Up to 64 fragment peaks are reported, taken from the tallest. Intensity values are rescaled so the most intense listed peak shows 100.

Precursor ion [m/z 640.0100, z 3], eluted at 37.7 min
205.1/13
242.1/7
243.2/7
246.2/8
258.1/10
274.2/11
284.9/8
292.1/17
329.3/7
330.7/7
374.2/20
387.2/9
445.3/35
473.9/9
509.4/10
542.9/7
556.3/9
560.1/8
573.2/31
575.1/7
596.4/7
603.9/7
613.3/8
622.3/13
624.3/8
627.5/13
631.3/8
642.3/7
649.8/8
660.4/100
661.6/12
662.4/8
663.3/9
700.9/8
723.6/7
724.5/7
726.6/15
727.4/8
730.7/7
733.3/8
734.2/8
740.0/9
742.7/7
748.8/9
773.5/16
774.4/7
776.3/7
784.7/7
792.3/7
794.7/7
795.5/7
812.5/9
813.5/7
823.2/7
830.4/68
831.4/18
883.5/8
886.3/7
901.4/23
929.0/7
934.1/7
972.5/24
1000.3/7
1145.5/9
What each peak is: y2 +AR 246.2, y3 +Q 374.2, y4 +A 445.3, y6 +SQ 660.4, y6++ 330.7, y7 +I 773.5, y8 +G 830.4, y9 +A 901.4, y10 +A 972.5, b2 +GF 205.1, b3 +S 292.1, b8++ 473.9, b9++ +A 509.4, b11 +AG 1145.5, y5-NH3 556.3, y6-H2O 642.3, y8-H2O 812.5, b4-H2O or y7++ 387.2, y5 or b11++ 573.2, y14-NH3++ or y14-H2O++ 748.8, y6 iso1 661.6, y7 iso1 774.4, y8 iso1 831.4
Hits:
#1 GFSLQELK(carb)AAGISQAQAR (90%)
Modified residues: carbamylation on K8 | Monoisotopic mass: 1917.0068 Da | Precursor mass error: +0.7 ppm | Intensity explained: 59% | Observed mass: 1917.008 Da | Residues whose order the peaks leave open: G1-F2, L4-K8, S13-Q14, A17-R18

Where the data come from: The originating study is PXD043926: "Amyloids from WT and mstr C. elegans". Sampled organism(s): Caenorhabditis elegans. The sample: strain: N2; genotype: wild type; material: whole worms; time: young adult; extract: amyloid enrichment (water-recovered, NaCl-precipitated insoluble fraction). enzyme=trypsin. Tandem mass spectra were obtained on Orbitrap Fusion Lumos by means of HCD fragmentation. Fragment m/z values are accurate only to about 0.5.